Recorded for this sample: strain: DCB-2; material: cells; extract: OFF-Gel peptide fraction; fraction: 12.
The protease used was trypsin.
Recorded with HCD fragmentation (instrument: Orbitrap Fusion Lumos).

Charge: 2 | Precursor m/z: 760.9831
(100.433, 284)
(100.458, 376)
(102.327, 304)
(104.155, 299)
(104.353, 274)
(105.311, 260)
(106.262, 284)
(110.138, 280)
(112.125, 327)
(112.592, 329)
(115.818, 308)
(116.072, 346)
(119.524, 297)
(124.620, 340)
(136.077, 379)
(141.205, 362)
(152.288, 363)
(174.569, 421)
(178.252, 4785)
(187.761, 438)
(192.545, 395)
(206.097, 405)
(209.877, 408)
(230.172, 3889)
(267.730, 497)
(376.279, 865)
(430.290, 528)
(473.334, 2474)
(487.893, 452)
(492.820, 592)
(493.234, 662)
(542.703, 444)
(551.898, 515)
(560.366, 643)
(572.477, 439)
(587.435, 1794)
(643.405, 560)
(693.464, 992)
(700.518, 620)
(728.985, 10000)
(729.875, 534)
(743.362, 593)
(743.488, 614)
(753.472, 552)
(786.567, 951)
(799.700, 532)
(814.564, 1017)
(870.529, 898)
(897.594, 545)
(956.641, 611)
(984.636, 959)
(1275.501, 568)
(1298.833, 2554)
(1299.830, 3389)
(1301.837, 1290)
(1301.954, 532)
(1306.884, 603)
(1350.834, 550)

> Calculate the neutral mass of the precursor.
1519.952 Da, the result of (m/z minus 1.00728) times 2.

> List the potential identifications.
[TMT6plex]-K[TMT6plex]LNM[Oxidation]SPK[TMT6plex] [98%]

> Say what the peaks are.
* 230.172 = intact tag
* 376.279 = y_1
* 473.334 = y_2
* 560.366 = y_3
* 587.435 = b_1
* 643.405 = y_4-CH4SO
* 700.518 = b_2
* 728.985 = precursor-CH4SO++
* 786.567 = a_3
* 814.564 = b_3
* 870.529 = y_6-CH4SO
* 984.636 = b_5-CH4SO

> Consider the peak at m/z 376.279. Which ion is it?
m/z 376.279 = y_1; the last residue (K), charge 1+.